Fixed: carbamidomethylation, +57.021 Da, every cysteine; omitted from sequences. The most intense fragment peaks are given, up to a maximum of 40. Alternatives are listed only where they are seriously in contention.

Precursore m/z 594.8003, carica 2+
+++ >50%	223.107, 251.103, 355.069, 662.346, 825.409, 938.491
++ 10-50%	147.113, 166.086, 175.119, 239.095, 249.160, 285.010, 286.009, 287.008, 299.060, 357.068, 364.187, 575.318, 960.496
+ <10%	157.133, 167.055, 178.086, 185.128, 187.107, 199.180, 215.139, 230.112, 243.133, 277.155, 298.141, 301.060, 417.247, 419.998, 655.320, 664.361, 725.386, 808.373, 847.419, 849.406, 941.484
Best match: SYLYSSALER [secure]
Elemental formula: C53H81N13O18
Theoretical neutral mass: 1187.5823 Da
Precursor error: +3.2 ppm
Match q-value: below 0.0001
Source protein: Putative sigma factor regulation protein (Bd3013, Q6MIY1)
Residues: 36-45
Taxon: Bdellovibrio bacteriovorus
Measured neutral mass: 1187.586 Da
Labelled peaks:
157.133 AL-CO internal
175.119 y1
185.128 AL internal
215.139 LE-CO internal
223.107 a2
243.133 LE internal
249.160 YL-CO internal
251.103 b2
277.155 YL internal
364.187 b3
417.247 y3
575.318 y5
662.346 y6
808.373 y7-NH3
825.409 y7
938.491 y8

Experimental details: For digestion, trypsin was used. Spectra were acquired by HCD fragmentation.